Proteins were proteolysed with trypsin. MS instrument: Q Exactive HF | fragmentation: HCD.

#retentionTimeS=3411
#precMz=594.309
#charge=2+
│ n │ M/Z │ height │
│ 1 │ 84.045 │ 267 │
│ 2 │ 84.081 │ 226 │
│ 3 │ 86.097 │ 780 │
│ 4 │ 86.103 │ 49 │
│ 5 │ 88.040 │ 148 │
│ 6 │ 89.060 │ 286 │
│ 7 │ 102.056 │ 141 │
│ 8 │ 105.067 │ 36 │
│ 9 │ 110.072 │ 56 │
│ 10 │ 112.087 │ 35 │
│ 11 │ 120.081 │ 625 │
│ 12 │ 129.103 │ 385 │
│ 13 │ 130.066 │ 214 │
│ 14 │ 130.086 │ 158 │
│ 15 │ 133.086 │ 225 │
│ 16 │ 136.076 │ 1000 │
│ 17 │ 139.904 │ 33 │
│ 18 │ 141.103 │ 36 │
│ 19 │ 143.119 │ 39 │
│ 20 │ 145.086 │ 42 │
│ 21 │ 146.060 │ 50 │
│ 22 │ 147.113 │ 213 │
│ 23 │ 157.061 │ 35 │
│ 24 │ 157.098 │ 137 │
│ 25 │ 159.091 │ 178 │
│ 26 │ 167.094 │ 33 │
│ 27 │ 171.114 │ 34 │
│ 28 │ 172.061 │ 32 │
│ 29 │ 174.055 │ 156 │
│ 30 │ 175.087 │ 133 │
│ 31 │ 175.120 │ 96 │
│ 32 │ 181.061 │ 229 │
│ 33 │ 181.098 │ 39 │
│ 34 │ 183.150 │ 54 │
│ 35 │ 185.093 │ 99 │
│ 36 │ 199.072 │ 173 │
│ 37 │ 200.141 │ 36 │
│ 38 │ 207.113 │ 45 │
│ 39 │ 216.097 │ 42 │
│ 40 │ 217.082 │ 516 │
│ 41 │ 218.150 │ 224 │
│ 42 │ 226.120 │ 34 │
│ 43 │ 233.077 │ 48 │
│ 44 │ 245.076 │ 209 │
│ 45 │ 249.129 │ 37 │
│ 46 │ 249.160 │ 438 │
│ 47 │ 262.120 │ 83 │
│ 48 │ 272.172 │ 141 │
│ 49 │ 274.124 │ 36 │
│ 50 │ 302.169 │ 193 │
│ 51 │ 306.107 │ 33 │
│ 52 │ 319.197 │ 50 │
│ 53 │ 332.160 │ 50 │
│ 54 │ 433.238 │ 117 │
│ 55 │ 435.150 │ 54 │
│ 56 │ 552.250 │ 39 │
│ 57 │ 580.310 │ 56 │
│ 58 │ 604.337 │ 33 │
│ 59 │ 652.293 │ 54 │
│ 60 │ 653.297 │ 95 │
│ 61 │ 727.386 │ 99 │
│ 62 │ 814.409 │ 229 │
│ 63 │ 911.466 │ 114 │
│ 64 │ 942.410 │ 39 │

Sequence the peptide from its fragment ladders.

From precursor m/z 594.309 and charge 2+, the neutral mass comes to 1186.603 Da.

y ladder from the C-terminus, baseline water + proton = 19.018:
y1 147.113: +128.095 = K
y2 218.150: +71.037 = A
y3 319.197: +101.047 = T
y4 433.238: +114.041 = N
y5 580.310: +147.072 = F
y6 727.386: +147.076 = F
y7 814.409: +87.023 = S
y8 911.466: +97.057 = P
Difference between MH+ and the last y ion: 276.14 = tentatively L/I + Y, order unknown

Putting the steps together: {276.14}PSFFNTAK. This is not a full sequence.

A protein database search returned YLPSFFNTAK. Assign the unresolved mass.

YL accounts for the 276.14 gap (calc. 276.147).
Calculated mass 1186.602 Da; observed 1186.603 Da.

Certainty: confident, 99%
Peak labels:
84.081	imm. K-NH3
86.097	imm. L/I
120.081	imm. F
129.103	y1-H2O
130.086	y1-NH3
136.076	imm. Y
147.113	y1
157.098	int(PS-CO)
185.093	int(PS)
200.141	y2-H2O
216.097	int(NT)
218.150	y2
249.160	a2
262.120	int(FN)
302.169	y3-NH3
319.197	y3
332.160	int(PSF)
433.238	y4
580.310	y5
727.386	y6
814.409	y7
911.466	y8